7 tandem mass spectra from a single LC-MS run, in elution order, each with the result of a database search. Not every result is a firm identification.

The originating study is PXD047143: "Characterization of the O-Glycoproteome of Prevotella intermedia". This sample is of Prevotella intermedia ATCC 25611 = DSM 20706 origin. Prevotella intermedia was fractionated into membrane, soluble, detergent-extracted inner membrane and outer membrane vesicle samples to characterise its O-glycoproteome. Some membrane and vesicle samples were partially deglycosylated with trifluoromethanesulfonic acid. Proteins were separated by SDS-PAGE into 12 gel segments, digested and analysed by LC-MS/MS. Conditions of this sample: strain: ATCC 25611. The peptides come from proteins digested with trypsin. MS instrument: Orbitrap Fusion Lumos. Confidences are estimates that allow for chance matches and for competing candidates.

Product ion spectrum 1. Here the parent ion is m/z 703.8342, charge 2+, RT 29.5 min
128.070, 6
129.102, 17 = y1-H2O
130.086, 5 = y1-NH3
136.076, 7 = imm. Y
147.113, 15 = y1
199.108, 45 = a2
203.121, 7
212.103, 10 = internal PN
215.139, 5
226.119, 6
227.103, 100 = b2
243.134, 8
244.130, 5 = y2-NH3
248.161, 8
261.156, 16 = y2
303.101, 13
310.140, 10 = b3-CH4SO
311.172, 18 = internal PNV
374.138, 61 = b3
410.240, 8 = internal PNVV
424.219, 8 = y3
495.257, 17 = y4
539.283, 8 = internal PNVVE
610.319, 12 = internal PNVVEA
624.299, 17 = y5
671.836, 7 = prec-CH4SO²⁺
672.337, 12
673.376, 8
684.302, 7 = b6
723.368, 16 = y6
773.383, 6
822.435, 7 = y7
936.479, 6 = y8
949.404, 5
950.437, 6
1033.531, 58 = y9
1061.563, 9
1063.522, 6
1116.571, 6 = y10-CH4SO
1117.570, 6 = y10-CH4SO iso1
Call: [+26.0157]-AEM[+15.9949]PNVVEAYNK (confidence 90%)
Modified residues: an acetaldehyde adduct on the N-terminus and oxidation on M3
Monoisotopic mass: 1405.6548 Da
Measured neutral mass: 1405.654 Da
Order not fixed by the main ion series: A1-E2

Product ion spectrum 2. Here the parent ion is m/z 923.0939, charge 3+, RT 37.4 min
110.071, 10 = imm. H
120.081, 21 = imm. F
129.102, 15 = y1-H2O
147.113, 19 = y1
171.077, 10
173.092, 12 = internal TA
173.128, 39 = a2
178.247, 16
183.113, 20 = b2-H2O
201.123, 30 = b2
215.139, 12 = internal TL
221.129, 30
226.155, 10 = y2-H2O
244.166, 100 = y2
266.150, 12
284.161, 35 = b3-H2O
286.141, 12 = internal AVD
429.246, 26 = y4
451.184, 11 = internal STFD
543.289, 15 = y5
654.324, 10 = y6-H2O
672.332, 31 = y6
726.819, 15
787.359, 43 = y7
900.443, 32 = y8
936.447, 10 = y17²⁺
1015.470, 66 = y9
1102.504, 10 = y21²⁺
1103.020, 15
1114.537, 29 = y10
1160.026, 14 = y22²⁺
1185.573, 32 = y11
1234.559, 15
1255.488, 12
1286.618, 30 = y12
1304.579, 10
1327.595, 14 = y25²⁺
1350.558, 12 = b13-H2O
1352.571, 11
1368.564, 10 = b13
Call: ISTFDSGSTHAM[+31.9898]TLTAVDLDENGQPK (confidence 80%)
Measured neutral mass: 2766.260 Da

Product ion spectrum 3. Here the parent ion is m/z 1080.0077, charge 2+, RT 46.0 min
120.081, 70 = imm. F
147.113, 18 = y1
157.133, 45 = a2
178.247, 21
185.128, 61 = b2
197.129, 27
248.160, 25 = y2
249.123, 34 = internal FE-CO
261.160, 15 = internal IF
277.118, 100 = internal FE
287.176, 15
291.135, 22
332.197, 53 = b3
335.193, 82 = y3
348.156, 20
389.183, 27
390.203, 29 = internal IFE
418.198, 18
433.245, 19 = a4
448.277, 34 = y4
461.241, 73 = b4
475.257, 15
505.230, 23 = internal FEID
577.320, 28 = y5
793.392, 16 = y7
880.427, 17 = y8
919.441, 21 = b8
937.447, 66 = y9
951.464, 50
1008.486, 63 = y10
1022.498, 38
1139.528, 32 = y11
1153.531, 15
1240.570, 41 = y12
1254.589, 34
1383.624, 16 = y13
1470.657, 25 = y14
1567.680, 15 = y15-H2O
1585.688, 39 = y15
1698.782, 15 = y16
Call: AIFEIDSE[+14.0157]TMAGSSEEISTK (confidence 90%)
Modified residues: methylation on E8
Monoisotopic mass: 2157.9987 Da
Measured neutral mass: 2158.001 Da
Order not fixed by the main ion series: A1-I2, S14-E15

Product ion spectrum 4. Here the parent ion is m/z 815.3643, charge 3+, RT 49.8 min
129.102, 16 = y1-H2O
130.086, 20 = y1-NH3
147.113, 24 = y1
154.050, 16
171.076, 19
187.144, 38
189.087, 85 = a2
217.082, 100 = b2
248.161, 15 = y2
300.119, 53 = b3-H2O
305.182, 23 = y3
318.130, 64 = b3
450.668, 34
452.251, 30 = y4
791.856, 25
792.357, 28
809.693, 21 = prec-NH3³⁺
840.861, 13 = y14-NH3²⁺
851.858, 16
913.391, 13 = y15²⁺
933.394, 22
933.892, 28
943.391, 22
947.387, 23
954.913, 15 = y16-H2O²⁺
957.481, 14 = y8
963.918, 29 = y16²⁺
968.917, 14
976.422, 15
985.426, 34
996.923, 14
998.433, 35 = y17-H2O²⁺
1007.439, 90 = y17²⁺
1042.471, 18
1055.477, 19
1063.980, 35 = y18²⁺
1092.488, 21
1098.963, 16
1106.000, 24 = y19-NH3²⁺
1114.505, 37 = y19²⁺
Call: SETISTQDMQLNTGWYVFGTK plus a calcium ion in place of two protons (+37.947 Da), site not determined (confidence 90%)
Measured neutral mass: 2443.071 Da

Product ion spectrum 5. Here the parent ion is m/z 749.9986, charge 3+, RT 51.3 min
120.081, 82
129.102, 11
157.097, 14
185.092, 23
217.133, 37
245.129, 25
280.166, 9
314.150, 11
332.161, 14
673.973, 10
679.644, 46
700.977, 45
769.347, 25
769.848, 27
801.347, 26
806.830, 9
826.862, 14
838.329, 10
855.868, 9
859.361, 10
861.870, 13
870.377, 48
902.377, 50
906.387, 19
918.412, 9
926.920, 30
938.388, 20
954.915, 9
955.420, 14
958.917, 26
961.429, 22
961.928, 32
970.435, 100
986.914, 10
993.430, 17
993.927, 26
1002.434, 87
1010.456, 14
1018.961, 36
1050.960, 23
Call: unidentified
Measured neutral mass: 2246.974 Da

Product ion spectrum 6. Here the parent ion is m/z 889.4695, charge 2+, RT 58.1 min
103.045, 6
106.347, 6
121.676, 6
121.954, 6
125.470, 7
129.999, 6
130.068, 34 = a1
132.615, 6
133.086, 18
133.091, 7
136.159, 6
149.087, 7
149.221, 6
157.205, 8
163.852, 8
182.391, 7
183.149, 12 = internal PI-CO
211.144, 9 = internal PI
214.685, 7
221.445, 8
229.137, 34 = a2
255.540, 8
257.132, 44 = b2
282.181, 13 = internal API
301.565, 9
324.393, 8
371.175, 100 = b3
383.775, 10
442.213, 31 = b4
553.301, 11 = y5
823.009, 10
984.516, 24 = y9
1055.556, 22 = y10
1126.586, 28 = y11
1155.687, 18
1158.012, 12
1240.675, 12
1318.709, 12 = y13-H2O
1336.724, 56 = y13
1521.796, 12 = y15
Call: [+26.0157]-MVNAPIAAGNLFTGTFK (confidence 35%)
Measured neutral mass: 1776.924 Da

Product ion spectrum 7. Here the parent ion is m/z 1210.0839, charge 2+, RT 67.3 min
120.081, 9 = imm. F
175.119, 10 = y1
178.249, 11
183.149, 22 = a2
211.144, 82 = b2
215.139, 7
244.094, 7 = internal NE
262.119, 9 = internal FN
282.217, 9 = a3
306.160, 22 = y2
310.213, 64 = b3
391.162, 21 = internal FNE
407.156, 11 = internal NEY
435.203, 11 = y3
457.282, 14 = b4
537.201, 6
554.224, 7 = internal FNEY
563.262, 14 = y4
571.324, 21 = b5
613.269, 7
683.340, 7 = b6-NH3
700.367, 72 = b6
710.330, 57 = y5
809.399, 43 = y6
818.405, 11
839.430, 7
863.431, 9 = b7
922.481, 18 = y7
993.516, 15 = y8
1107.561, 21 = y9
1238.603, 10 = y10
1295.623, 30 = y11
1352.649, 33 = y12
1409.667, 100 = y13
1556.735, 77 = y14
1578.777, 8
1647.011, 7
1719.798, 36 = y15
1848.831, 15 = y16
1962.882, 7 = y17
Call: [+26.0157]-IAVFNEYFGGGMNAIVFQEMR (confidence 85%)
Modified residues: an acetaldehyde adduct on the N-terminus
Monoisotopic mass: 2418.1501 Da
Measured neutral mass: 2418.153 Da
Order not fixed by the main ion series: I1-A2